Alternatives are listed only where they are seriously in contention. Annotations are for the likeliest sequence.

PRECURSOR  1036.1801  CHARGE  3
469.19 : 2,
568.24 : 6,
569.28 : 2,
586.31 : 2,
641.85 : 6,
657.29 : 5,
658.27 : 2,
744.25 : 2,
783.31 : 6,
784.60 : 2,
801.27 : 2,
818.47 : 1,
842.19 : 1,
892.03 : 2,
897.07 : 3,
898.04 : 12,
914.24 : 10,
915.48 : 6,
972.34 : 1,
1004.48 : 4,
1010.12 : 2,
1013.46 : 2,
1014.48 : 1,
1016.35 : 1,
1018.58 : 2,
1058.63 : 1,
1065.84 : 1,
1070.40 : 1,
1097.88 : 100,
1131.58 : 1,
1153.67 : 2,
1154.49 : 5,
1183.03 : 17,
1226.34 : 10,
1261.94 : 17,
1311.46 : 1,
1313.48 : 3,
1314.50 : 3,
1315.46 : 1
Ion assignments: {"1183.03": "y19 2+", "1313.48": "b10", "586.31": "a4"}
Suggested sequence: [TMT6plex]-ELAAEVEVQDGPNEDGEMFMRPGK[TMT6plex] 0.60

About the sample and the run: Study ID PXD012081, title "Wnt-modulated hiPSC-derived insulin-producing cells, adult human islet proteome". Species of origin: Homo sapiens. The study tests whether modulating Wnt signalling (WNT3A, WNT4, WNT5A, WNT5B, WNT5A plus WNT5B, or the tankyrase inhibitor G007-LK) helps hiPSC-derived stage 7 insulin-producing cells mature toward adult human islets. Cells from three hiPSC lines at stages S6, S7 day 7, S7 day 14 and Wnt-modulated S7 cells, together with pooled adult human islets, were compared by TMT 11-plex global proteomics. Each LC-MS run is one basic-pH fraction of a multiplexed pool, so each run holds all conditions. Sample details: run type: fraction series; material: hiPSC-derived pancreatic endocrine cells and adult pancreatic islets (mixed in TMT pool); extract: basic pH reversed-phase peptide fraction. The enzyme used for digestion was trypsin. The fragmentation method was CID, and the measurements were made on Orbitrap Fusion. MS2 resolution: low (0.5 m/z tolerance).